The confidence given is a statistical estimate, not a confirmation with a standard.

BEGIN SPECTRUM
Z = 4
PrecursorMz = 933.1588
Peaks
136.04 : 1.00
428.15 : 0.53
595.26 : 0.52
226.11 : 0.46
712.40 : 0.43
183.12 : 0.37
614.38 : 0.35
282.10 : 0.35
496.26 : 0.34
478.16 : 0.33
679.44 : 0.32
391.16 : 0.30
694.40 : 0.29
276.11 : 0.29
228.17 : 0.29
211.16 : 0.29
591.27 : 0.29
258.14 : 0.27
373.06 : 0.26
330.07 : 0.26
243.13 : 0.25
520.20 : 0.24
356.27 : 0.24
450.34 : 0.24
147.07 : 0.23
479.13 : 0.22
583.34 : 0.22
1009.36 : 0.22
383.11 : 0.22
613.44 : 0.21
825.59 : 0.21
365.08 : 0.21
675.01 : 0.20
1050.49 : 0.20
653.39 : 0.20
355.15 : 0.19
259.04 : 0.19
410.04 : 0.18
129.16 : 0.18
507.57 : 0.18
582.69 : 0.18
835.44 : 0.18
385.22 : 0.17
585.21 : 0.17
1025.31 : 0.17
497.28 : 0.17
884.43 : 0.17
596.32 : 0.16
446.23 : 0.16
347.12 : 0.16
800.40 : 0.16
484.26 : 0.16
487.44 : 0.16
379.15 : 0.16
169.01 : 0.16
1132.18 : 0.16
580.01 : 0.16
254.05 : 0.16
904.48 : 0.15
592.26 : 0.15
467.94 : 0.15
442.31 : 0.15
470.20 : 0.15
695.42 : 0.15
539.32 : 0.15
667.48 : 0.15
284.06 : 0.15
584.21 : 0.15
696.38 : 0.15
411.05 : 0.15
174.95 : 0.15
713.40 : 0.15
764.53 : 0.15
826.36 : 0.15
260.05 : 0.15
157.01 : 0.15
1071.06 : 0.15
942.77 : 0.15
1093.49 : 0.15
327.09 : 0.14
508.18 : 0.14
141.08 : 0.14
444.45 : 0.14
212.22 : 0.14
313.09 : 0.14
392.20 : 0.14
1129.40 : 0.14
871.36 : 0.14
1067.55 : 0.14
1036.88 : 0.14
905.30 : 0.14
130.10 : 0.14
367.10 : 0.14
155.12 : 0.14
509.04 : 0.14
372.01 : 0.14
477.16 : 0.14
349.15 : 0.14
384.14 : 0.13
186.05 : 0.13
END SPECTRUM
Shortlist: none found

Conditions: This sample is of Mus musculus origin. These spectra were measured on Orbitrap Fusion Lumos. Fragment m/z values are accurate only to about 0.5.